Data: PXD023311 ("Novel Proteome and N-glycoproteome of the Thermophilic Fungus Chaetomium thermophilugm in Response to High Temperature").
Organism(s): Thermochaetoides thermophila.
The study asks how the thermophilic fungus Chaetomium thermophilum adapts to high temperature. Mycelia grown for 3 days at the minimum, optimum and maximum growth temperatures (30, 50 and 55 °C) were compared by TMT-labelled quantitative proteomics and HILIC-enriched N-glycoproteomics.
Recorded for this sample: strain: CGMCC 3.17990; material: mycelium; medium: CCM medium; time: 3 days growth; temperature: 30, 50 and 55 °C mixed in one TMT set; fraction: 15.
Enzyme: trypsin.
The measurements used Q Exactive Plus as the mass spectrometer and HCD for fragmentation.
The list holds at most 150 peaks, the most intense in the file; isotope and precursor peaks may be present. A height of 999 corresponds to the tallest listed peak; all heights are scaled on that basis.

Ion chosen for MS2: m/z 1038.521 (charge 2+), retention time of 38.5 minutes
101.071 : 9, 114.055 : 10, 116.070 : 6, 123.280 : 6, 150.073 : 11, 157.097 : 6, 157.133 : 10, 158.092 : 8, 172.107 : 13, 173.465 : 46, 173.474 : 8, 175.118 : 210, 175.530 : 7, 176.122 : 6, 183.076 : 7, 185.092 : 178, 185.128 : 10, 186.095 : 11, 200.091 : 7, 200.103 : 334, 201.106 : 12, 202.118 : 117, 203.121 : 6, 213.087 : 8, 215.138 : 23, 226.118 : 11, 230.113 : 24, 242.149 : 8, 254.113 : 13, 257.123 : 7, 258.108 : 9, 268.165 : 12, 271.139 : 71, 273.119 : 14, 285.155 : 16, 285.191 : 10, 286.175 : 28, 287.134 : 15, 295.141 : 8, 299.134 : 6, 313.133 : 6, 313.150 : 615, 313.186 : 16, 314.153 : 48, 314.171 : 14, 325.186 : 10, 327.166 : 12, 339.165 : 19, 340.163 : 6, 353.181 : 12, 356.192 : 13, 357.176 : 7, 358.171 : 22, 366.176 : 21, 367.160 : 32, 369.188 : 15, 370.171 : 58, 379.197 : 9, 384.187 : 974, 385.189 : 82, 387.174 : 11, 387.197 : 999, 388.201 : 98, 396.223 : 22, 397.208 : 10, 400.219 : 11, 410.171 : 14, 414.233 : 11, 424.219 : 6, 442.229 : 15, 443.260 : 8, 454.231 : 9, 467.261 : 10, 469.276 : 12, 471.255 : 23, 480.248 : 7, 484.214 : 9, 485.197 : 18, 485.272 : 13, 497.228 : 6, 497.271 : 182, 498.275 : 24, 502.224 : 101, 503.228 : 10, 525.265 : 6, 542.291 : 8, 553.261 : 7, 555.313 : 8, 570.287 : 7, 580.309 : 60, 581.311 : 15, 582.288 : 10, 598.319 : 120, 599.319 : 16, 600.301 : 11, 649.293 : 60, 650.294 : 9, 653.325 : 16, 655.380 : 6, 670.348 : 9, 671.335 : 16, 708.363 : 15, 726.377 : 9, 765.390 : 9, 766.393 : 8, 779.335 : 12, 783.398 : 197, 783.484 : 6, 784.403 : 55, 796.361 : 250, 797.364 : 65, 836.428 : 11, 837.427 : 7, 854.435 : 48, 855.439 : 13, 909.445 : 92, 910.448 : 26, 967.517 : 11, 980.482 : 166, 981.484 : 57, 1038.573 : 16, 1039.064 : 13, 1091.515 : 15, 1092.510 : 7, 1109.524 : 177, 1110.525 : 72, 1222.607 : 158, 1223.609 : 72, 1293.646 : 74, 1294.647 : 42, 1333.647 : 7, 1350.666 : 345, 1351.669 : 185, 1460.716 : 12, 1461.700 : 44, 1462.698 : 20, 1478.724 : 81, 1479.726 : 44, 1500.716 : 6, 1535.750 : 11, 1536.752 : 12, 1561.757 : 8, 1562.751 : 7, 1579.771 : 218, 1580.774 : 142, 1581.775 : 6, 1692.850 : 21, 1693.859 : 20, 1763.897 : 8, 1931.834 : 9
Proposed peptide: [Acetyl]-AAQAITQGAIEAIFFDPDR (confidence 0.99)
Modified residues: acetylation on the N-terminus
Intensity explained: 93%
Bonds covered: 17 of 18
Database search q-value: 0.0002
Source protein: Replication protein A subunit (CTHT_0051760, G0SDH1)
Location: 2-20
Precursor neutral mass: 2075.027 Da
Fragment matches: immonium Q 101.07, b(1)+ 114.06, a(2)+ 157.10, int AI-CO 157.13, y(1)-NH3+ 158.09, int AQ-CO 172.11, y(1)+ 175.12, y(1)+ 13C 176.12, b(2)+ 185.09, int AI 185.13, b(2)+ 13C 186.10, int AQ 200.10, int AQ 13C 201.11, int TQ-CO 202.12, int TQ-CO 13C 203.12, int DP 213.09, int IT 215.14, int TQ 230.11, int GAI 242.15, int QGA 257.12, int AIT-H2O 268.17, int AQA 271.14, y(2)-NH3+ 273.12, a(3)+ 285.16, int AIT 286.18, int TQG 287.13, b(3)-H2O+ 295.14, b(3)+ 313.15, int QAI 313.19, b(3)+ 13C 314.15, int AIE 314.17, a(4)+ 356.19, int TQGA 358.17, b(4)-H2O+ 366.18, b(4)-NH3+ 367.16, y(3)-H2O+ 369.19, y(3)-NH3+ 370.17, b(4)+ 384.19, b(4)+ 13C 385.19, y(3)+ 387.20, y(3)+ 13C 388.20, int ITQG 400.22, int FFD 410.17, int QAIT 414.23, a(5)+ 469.28, b(5)-NH3+ 480.25, y(4)-H2O+ 484.21, y(4)-NH3+ 485.20, b(5)+ 497.27, b(5)+ 13C 498.28, y(4)+ 502.22, y(4)+ 13C 503.23, b(6)-H2O+ 580.31, b(6)-H2O+ 13C 581.31, b(6)+ 598.32, b(6)+ 13C 599.32, y(5)+ 649.29, y(5)+ 13C 650.29, b(7)-H2O+ 708.36, b(7)+ 726.38, b(8)-H2O+ 765.39, b(8)-H2O+ 13C 766.39, y(6)-NH3+ 779.34, b(8)+ 783.40, b(8)+ 13C 784.40, y(6)+ 796.36, y(6)+ 13C 797.36, b(9)-H2O+ 836.43, b(9)-H2O+ 13C 837.43, b(9)+ 854.44, b(9)+ 13C 855.44, y(7)+ 909.45, y(7)+ 13C 910.45, b(10)+ 967.52, y(8)+ 980.48, y(8)+ 13C 981.48, y(9)-H2O+ 1091.52, y(9)-H2O+ 13C 1092.51, y(9)+ 1109.52, y(9)+ 13C 1110.53, y(10)+ 1222.61, y(10)+ 13C 1223.61, y(11)+ 1293.65, y(11)+ 13C 1294.65, y(12)-NH3+ 1333.65, y(12)+ 1350.67, y(12)+ 13C 1351.67, y(13)-H2O+ 1460.72, y(13)-NH3+ 1461.70, y(13)-NH3+ 13C 1462.70, y(13)+ 1478.72, y(13)+ 13C 1479.73, y(14)-H2O+ 1561.76, y(14)-H2O+ 13C 1562.75, y(14)+ 1579.77, y(14)+ 13C 1580.77, y(14)+ 13C2 1581.78, y(15)+ 1692.85, y(15)+ 13C 1693.86, y(16)+ 1763.90